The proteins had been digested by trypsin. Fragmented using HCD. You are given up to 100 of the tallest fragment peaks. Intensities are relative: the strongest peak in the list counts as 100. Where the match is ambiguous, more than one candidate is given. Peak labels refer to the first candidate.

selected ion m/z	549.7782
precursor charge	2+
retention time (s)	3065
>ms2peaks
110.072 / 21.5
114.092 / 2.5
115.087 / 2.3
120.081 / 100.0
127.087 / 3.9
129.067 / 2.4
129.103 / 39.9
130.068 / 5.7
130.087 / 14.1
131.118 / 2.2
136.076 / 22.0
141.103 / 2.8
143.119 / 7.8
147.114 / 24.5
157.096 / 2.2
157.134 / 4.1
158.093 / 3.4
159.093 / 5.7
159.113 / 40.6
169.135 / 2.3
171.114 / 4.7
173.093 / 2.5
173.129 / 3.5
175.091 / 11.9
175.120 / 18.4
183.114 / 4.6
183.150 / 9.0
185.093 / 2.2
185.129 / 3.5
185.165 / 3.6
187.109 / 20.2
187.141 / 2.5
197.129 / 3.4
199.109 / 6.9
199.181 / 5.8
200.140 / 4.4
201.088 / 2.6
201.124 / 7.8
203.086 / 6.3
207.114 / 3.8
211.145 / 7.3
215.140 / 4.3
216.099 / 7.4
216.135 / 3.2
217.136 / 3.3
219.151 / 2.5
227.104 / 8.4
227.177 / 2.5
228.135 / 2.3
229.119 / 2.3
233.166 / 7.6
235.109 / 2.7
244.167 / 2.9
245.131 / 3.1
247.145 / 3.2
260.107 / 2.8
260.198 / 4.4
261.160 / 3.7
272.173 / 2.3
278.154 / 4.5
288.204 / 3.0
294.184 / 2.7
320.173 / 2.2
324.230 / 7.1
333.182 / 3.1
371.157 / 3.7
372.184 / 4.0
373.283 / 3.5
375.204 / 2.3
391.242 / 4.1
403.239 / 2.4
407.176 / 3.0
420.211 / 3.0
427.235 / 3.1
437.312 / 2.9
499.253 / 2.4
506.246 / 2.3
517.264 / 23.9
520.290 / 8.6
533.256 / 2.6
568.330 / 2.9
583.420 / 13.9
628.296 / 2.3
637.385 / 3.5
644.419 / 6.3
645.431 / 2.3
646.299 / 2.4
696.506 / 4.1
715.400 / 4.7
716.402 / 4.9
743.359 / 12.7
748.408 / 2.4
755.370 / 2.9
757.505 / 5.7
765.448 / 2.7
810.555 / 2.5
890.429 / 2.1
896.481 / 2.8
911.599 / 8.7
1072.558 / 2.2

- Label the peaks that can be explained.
  147.114 → y1
278.154 → y2
391.242 → y3
637.385 → y5
765.448 → y6
896.481 → y7
203.086 → b2
129.103 → y1-H2O
130.087 → y1-NH3
748.408 → y6-NH3
175.091 → a2
375.204 → internal-QFV
407.176 → internal-MQF
506.246 → internal-MQFV
120.081 → imm. F

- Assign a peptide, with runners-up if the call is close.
  MAMQFVIMK, high, 99%

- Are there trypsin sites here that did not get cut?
  Missed sites: 0.

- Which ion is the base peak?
  mz=120.081; ion=imm. F; description=the immonium ion of phenylalanine